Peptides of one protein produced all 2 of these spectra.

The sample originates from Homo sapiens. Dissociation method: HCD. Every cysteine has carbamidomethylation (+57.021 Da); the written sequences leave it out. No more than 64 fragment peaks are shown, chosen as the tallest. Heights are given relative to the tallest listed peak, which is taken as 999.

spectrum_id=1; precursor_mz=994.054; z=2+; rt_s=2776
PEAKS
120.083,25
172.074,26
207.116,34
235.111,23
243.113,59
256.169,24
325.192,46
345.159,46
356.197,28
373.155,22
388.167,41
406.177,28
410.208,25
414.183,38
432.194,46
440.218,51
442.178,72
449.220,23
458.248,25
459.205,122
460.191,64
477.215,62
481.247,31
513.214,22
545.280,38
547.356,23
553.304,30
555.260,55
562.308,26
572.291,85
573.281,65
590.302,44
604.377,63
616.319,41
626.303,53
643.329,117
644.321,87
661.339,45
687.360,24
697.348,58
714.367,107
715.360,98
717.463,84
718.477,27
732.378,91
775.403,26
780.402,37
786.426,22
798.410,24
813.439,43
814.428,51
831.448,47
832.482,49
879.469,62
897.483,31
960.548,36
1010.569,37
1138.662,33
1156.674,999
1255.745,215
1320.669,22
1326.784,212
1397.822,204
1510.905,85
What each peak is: y5 at 547.36 | y6 +G at 604.38 | y7 +L at 717.46 | y8 +D at 832.48 | y9 +Q at 960.55 | y11 +PV at 1156.67 | y12 +V at 1255.75 | y13 +A at 1326.78 | y14 +A at 1397.82 | y15 +L at 1510.91 | b2 +SF at 235.11 | b4 +NG at 406.18 | b5 +A at 477.22 | b6 +L at 590.30 | b7 +A at 661.34 | b8 +A at 732.38 | b9 +V at 831.45 | y11-H2O at 1138.66 | b4-H2O at 388.17 | b5-H2O at 459.21 | b5-NH3 at 460.19 | b6-H2O at 572.29 | b6-NH3 at 573.28 | b7-H2O at 643.33 | b8-H2O at 714.37 | b9-H2O at 813.44 | b9-NH3 at 814.43 | a2 at 207.12 | a5 at 449.22 | a6 at 562.31 | internal NG at 172.07 | internal NGA at 243.11 | internal ALA at 256.17 | internal PVQ at 325.19 | internal NGAL at 356.20 | internal PVQD at 440.22 | internal PVQDL at 553.30 | imm F at 120.08
Proposed peptide: SFNGALAAVPVQDLGSTVIK 99%

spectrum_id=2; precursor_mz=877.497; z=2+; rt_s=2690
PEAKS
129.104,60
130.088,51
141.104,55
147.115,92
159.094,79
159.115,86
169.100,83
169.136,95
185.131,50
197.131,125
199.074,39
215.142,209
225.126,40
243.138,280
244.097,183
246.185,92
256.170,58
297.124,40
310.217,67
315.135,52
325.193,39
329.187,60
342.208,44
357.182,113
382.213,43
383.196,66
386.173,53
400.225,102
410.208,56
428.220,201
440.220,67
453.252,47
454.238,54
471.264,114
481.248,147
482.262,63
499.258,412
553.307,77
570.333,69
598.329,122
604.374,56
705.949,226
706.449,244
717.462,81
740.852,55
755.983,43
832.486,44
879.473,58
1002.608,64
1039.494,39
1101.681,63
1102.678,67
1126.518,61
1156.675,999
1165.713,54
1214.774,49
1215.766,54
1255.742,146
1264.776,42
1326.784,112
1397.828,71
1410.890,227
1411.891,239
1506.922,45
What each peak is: y1 +K at 147.12 | y6 at 604.37 | y7 +L at 717.46 | y8 +D at 832.49 | y11 +PVQ at 1156.68 | y12 +V at 1255.74 | y13 +A at 1326.78 | y14 +A at 1397.83 | b3 +N(deam)GA at 244.10 | b4 +L at 357.18 | b5 +A at 428.22 | b6 +A at 499.26 | b7 +V at 598.33 | y1-H2O at 129.10 | y1-NH3 at 130.09 | y11-NH3++ at 570.33 | b5-H2O at 410.21 | b6-H2O at 481.25 | a4 at 329.19 | a5 at 400.23 | a6 at 471.26 | internal VP-CO at 169.14 | internal AL at 185.13 | internal VP at 197.13 | internal ALA at 256.17 | internal PVQ at 325.19 | internal PVQD at 440.22 | internal PVQDL at 553.31
Proposed peptide: N(deam)GALAAVPVQDLGSTVIK 99%

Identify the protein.
Acetyl-CoA acetyltransferase, cytosolic (ACAT2, Q9BWD1).

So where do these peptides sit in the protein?
SFNGALAAVPVQDLGSTVIK (20-39), NGALAAVPVQDLGSTVIK (22-39).

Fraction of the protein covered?
The sequence coverage is 20 of 397 residues, equal to 5%.